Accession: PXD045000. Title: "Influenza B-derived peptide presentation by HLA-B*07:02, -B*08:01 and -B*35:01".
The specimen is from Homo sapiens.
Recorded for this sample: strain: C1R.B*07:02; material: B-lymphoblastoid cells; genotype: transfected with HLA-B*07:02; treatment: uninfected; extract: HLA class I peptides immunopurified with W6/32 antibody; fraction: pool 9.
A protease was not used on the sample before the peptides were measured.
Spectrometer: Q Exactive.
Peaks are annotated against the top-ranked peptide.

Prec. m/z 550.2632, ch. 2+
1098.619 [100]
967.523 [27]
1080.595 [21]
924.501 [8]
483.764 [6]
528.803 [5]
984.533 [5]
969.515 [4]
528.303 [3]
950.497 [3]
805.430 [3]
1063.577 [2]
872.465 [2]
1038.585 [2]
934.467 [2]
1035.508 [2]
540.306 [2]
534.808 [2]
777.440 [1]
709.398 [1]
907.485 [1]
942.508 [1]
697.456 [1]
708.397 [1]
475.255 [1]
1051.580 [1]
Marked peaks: b7 805.43, b8 +E 934.47, a7 777.44
Top candidate: RPAIETHEM[Oxidation], 0.90
Mods: oxidation on M9 | Elemental formula: C45H74N14O16S | Matched intensity: 3% | Backbone bonds with an ion: 2 of 8 | Observed mass: 1098.512 Da | Residues whose order the peaks leave open: R1-H7